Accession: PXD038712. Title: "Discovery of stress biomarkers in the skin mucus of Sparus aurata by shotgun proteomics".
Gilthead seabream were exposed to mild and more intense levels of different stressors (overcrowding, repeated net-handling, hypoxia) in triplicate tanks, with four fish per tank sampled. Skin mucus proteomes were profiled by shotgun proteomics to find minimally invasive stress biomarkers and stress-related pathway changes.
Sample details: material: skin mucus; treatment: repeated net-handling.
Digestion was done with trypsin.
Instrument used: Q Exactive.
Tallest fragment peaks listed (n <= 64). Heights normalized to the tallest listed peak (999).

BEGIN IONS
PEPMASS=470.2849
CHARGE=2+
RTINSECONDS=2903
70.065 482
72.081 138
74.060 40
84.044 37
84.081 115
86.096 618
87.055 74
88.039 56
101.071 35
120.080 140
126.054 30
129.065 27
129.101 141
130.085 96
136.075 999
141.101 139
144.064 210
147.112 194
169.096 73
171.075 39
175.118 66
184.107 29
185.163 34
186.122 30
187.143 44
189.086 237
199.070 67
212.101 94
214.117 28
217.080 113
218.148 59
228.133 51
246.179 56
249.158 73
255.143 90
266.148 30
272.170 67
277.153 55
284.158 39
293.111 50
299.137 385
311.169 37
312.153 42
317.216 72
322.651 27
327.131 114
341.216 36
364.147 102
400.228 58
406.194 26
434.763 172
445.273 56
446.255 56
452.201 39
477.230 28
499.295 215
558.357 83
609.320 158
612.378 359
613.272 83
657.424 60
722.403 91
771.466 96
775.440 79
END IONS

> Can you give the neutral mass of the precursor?
938.555 Da, where the mass equals 2 times (m/z − 1.00728).

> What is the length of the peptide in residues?
The peptide has 9 residues.

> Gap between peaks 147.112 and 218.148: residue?
Delta = 71.036; match: alanine (A) (residue mass 71.037).

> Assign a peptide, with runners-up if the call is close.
{"APNVINIAK": 0.99}

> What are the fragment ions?
Imm-P at 70.07; Imm-V at 72.08; Imm-K-NH3 at 84.08; Imm-L/I at 86.10; Imm-N at 87.06; y1-H2O at 129.10; y1-NH3 at 130.09; a2 at 141.10; y1 at 147.11; b2 at 169.10; y2 at 218.15; a3 at 255.14; int(PNV) at 311.17; int(INI) at 341.22; y8++ at 434.76; y4 at 445.27; y5 at 558.36; y6 at 657.42; y7 at 771.47; b8-H2O at 775.44

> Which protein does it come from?
F5/8 type C domain-containing protein (A0A671TNG7), residues 168 to 176; number of other genes with the same peptide: 3.

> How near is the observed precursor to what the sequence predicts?
Calculation gives m/z 470.2847, hence an error of +0.4 ppm.

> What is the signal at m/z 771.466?
m/z 771.466, ion y7, the last 7 residues (NVINIAK), charge 1+.